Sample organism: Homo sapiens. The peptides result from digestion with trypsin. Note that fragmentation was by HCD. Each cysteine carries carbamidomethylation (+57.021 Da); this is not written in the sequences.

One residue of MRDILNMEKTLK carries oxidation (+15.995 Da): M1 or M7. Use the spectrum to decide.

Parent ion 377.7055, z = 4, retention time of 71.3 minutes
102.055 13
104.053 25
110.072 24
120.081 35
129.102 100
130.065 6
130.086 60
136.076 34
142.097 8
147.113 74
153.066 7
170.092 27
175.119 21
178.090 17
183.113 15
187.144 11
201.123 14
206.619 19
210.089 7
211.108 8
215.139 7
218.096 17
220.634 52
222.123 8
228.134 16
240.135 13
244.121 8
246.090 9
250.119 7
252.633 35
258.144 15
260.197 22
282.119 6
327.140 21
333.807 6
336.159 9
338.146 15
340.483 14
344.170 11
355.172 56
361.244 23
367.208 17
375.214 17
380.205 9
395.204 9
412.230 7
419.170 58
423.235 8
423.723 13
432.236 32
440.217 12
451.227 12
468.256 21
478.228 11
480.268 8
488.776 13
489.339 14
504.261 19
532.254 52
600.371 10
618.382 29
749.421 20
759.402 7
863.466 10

The modification must be on M1, not on M7, to fit b3 at 419.170, y7++ at 432.236 and b4 at 532.254. The modification lies on M1, hence M[Oxidation]RDILNMEKTLK.

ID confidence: confident, 99%
Assigned peaks:
147.113 → y1
260.197 → y2
361.244 → y3
489.339 → y4
618.382 → y5
749.421 → y6
375.214 → y6++
863.466 → y7
432.236 → y7++
488.776 → y8++
419.170 → b3
210.089 → b3++
532.254 → b4
129.102 → y1-H2O
130.086 → y1-NH3
600.371 → y5-H2O
423.235 → y7-H2O++
423.723 → y7-NH3++
480.268 → y8-NH3++
355.172 → b3-CH4SO
468.256 → b4-CH4SO
504.261 → a4
102.055 → imm E
104.053 → imm M